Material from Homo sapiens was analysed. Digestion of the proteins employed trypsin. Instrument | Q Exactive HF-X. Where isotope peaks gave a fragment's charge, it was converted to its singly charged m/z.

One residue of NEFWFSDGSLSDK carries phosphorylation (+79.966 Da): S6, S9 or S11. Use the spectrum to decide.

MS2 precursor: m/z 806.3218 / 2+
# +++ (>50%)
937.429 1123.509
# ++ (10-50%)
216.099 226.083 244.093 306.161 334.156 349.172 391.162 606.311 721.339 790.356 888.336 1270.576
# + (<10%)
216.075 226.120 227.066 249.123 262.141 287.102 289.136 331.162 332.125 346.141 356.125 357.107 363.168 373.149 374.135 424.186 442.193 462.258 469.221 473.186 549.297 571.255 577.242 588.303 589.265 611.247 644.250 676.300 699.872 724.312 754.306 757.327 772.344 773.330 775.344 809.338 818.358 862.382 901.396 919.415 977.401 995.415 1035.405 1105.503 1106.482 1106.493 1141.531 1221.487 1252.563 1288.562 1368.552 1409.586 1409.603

Answer: S6 (NEFWFS[+79.9663]DGSLSDK). y6 at 606.311 and y7 at 721.339 can be explained by S6 but not by S9. On the basis of y3 at 349.172, y6 at 606.311 and y7 at 721.339, the site that fits is S6, not S11.

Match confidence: 99%
Fragment matches:
216.099: a2
226.083: b2-H2O
227.066: b2-NH3
244.093: b2
262.141: y2
306.161: int FW-CO
331.162: y3-H2O
334.156: int FW
349.172: y3
363.168: a3
373.149: b3-H2O
374.135: b3-NH3
391.162: b3
462.258: y4
469.221: y9-H3PO4++
577.242: b4
588.303: y6-H2O
606.311: y6
611.247: y10++
721.339: y7
724.312: b5
790.356: y8-H3PO4
888.336: y8
937.429: y9-H3PO4
1035.405: y9
1123.509: y10-H3PO4
1221.487: y10
1270.576: y11-H3PO4
1368.552: y11